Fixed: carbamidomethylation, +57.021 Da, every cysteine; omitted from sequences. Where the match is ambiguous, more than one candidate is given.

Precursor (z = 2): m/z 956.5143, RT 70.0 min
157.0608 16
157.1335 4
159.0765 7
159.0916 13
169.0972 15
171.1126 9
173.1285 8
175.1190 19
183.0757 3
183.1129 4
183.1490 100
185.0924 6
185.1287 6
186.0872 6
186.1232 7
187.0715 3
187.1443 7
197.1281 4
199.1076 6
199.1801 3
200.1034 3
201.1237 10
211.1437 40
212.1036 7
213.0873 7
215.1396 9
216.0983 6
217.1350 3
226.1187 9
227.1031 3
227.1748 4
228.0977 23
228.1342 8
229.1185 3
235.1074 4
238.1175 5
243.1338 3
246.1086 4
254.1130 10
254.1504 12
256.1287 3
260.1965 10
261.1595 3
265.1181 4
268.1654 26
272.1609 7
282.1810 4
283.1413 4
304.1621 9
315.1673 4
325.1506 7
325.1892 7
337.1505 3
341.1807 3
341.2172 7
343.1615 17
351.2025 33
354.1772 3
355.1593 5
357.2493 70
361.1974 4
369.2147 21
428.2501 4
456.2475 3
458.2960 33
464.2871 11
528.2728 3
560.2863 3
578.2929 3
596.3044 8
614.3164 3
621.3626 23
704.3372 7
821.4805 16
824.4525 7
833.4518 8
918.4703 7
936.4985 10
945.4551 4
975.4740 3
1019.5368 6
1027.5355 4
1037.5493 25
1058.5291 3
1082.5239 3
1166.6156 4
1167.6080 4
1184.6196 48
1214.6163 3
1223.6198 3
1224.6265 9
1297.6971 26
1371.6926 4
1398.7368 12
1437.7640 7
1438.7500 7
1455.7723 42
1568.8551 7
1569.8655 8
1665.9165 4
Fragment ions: 357.2493 y3; 1184.6196 y10; 1455.7723 y13; 458.2960 y4; 1297.6971 y11; 1037.5493 y9; 621.3626 y5; 821.4805 y7; 254.1504 LGT-H2O internal; 260.1965 y2; 936.4985 y8; 1569.8655 y14 isotope; 1438.7500 y13-NH3; 1568.8551 y14; 272.1609 LGT internal; 1437.7640 y13-H2O; 1019.5368 y9-H2O; 1166.6156 y10-H2O
Peptide: SNAALGTIFTDSIYTPIK (90%)
Modifications: none
Formula: C87H138N20O28
Explained intensity: 34%
Backbone bonds with an ion: 11 of 17
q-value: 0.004
Order not fixed by the main ion series: S1-A4, G6-T7, S12-I13, I17-K18

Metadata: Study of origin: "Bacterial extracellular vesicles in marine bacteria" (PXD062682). Seawater (~6 m) pre-filtered at 3 µm; cells collected on 0.22 µm filters; filtrate concentrated by tangential flow filtration (100 kDa), BEVs purified on an iodixanol gradient; proteins TCA-precipitated, reduced, alkylated, trypsin-digested; label-free LC-MS/MS on Q Exactive. The sample: organism: marine metagenome; setting: surface seawater, about 6 m depth, South Pacific Ocean. Proteins were subjected to digestion with trypsin. Spectra were recorded on Q Exactive HF using HCD fragmentation.